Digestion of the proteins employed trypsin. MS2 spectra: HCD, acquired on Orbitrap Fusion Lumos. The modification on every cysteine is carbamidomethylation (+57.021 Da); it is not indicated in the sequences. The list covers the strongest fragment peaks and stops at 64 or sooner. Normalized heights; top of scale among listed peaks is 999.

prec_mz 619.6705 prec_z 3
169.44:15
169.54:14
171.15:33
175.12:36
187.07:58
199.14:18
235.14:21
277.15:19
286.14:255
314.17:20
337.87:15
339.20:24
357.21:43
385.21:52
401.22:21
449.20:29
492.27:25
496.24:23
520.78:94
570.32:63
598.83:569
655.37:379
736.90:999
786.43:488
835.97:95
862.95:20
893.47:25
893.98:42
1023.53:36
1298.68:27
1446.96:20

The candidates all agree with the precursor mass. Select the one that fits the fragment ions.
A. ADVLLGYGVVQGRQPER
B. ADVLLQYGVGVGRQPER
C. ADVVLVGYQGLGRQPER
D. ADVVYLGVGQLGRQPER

ADVVYLGVGQLGRQPER, labeled D. Matched b and y ions per candidate: 7 for A, 7 for B, 10 for C and 14 for D.

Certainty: almost certain
Fragment assignments: y13^2 736.90, y11^2 598.83, y14^2 786.43, y12^2 655.37, b3 286.14, y15^2 835.97, y9^2 520.78, y10^2 570.32, b2 187.07, b4 385.21, a4 357.21, y16^2 M+1 893.98, y9-17 1023.53, y1 175.12, internal-VV-28 171.15, y16^2 893.47, y8^2 492.27, y3 401.22, internal-DVV 314.17, internal-YL 277.15, internal-VV 199.14